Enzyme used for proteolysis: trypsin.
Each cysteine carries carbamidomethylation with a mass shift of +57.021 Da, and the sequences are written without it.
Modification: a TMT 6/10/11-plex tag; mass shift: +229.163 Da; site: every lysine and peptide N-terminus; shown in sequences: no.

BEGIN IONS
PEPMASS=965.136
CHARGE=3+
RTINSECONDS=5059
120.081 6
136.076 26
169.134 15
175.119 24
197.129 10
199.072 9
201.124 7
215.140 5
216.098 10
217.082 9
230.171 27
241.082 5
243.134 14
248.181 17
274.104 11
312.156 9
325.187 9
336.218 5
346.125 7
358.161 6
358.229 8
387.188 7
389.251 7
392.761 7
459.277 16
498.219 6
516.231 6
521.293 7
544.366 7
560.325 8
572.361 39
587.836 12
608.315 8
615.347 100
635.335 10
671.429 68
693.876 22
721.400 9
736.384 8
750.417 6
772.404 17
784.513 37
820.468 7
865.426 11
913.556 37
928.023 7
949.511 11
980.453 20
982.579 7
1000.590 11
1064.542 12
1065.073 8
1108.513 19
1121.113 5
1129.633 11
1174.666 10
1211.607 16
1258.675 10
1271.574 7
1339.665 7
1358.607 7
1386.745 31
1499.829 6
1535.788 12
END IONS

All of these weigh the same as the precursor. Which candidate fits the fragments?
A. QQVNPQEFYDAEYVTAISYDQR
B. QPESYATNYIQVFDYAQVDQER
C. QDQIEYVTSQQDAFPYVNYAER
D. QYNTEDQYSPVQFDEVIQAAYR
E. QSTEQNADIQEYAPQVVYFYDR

Choice D (QYNTEDQYSPVQFDEVIQAAYR).

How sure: 99%
Identified fragments: 230.171 [cleaved tag], 136.076 [imm(Y)], 175.119 [y1], 980.453 [b6], 1108.513 [b7], 1211.607 [y10], 1064.542 [y9], 1535.788 [y13], 865.426 [b5], 949.511 [y8], 635.335 [b3], 325.187 [internal PVQ], 721.400 [y6], 608.315 [y5], 736.384 [b4], 358.229 [b1], 1358.607 [b9], 1339.665 [y11], 1271.574 [b8], 820.468 [y7], 521.293 [b2], 346.125 [internal TED], 120.081 [imm(F)]